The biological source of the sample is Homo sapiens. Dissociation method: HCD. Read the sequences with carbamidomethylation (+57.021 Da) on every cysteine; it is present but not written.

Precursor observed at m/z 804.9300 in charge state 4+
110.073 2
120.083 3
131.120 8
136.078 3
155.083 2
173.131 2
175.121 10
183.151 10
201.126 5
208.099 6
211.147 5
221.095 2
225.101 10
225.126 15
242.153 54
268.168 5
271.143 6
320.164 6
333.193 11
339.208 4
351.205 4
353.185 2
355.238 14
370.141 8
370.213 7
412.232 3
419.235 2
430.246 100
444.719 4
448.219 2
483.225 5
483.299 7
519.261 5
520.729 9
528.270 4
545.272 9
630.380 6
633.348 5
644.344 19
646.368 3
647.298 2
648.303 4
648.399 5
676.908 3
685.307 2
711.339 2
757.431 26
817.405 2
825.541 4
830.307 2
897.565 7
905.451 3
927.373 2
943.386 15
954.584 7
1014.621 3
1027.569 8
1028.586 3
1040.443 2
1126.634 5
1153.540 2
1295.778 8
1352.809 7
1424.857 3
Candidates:
1. (+42.01)-LQSLRQKQPERLCSGPGIVGNVLVDPSAR	probable, 85%
2. another sequence or form	unlikely, 15%
Modifications: acetylation on the N-terminus | Elemental formula: C137H234N44O43S | Monoisotopic mass: 3215.7197 Da | Bonds covered: 8 of 28 | Source protein: Mannose-1-phosphate guanylyltransferase catalytic subunit beta (GMPPB, Q9Y5P6) | Organism: Homo sapiens | Order not fixed by the main ion series: L1-I18, G20-V22, S27-A28
Fragment matches:
175.121 y(1)
268.168 internal PGI
271.143 internal VGN
333.193 y(3)
353.185 b(3)-H2O
370.213 y(7)-H2O^2
412.232 y(4)-H2O
430.246 y(4)
545.272 y(5)
644.344 y(6)
757.431 y(7)
1027.569 y(10)
1126.634 y(11)